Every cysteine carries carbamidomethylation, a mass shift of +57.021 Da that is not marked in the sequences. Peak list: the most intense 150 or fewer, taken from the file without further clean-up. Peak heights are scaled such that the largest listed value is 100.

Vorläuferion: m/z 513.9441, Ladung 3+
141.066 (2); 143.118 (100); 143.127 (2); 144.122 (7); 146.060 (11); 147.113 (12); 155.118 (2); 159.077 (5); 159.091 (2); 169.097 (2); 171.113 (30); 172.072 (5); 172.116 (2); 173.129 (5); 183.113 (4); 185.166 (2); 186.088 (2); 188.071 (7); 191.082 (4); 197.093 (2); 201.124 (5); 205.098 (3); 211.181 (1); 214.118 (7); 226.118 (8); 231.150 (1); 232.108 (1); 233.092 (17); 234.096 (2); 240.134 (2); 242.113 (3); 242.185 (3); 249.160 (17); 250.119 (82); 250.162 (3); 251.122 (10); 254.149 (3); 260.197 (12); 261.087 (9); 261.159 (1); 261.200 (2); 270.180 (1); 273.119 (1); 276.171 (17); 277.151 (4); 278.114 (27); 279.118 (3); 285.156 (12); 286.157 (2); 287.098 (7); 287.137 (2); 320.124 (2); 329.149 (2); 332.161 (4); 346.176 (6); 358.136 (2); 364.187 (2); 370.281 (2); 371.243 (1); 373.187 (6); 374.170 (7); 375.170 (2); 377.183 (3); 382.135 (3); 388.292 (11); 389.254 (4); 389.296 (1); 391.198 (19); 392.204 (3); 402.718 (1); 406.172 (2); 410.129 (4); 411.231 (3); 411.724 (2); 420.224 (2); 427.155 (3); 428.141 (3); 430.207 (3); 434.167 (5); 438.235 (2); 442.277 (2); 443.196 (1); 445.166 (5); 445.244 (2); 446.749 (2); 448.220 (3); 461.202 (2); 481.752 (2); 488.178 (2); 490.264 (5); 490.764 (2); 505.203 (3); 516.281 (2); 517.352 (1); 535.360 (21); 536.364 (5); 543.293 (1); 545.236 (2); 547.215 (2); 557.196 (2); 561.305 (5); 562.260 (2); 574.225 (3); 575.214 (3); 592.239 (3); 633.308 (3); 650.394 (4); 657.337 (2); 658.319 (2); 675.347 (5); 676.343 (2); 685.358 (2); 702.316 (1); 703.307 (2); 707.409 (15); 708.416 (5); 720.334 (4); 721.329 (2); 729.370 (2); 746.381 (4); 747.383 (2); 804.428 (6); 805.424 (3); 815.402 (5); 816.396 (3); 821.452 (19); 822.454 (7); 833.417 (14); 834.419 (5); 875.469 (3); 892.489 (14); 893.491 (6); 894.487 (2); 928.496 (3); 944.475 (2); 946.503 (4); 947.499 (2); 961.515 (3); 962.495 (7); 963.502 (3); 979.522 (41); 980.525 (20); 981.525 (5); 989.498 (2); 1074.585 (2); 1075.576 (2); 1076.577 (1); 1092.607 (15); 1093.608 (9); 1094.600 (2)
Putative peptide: AVNYLSANGDFKIK
Estimated probability: 99%
Close rivals: none in contention
Modified residues: none; Calculated mass: 1538.8093 Da; Matched intensity: 75%; Backbone bonds with an ion: 12 of 13; Peptide ends: one end was not made by the enzyme; Stretches of unproven order: A1-V2
Identified fragments: y(1) (147.113), y(2) (260.197), y(3) (388.292), y(4) (535.360), y(5) (650.394), y(6) (707.409), y(7) (821.452), y(7)(2+) (411.231), y(8) (892.489), y(8)(2+) (446.749), y(9) (979.522), y(9)(2+) (490.264), y(10) (1092.607), y(12)(2+) (685.358), b(2) (171.113), b(3) (285.156), b(4) (448.220), b(5) (561.305), b(8) (833.417), y(2)-H2O (242.185), y(3)-H2O (370.281), y(4)-H2O (517.352), y(7)-NH3 (804.428), y(7)-NH3(2+) (402.718), y(8)-NH3 (875.469), y(8)-NH3(2+) (438.235), y(9)-H2O (961.515), y(9)-NH3 (962.495), y(9)-NH3(2+) (481.752), y(10)-H2O (1074.585), b(4)-H2O (430.207), b(5)-H2O (543.293), b(8)-H2O (815.402), a(2) (143.118), a(4) (420.224), a(8) (805.424), int(SA-H2O) (141.066), int(SA) (159.077), int(NG) (172.072), int(LS-CO) (173.129), int(LS-H2O) (183.113), int(AN) (186.088), int(LS) (201.124), int(VN) (214.118), int(NY-CO) (250.119), int(SAN) (273.119), int(FK) (276.171), int(NY) (278.114), int(NGD) (287.098), int(GDF) (320.124), int(YLS-H2O) (346.176), int(ANGD) (358.136), int(YLS) (364.187), int(VNY) (377.183), int(FKI) (389.254), int(NYL) (391.198), int(NGDF) (434.167), a(2) 13C (144.122), b(2) 13C (172.116), int(NY-CO) 13C (251.122), y(2) 13C (261.200), int(NY) 13C (279.118), b(3) 13C (286.157), y(3) 13C (389.296), int(NYL) 13C (392.204), y(9)(2+) 13C (490.764), y(4) 13C (536.364), y(6) 13C (708.416), y(7) 13C (822.454), b(8) 13C (834.419), y(8) 13C (893.491), y(8) 13C2 (894.487), y(9)-NH3 13C (963.502), y(9) 13C (980.525), y(9) 13C2 (981.525), y(10) 13C (1093.608)

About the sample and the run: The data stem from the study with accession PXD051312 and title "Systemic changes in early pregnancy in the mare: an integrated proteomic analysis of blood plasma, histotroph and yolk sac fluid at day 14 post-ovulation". Sample: Equus caballus. The study examines systemic proteome changes in early equine pregnancy by comparing blood plasma from pregnant and non-pregnant Thoroughbred mares at day 14 after ovulation. Plasma results were aligned with proteomes of uterine fluid (histotroph) and conceptus yolk sac fluid from 14-day pregnant mares. Protein cleavage by trypsin. How were the ions fragmented? By HCD.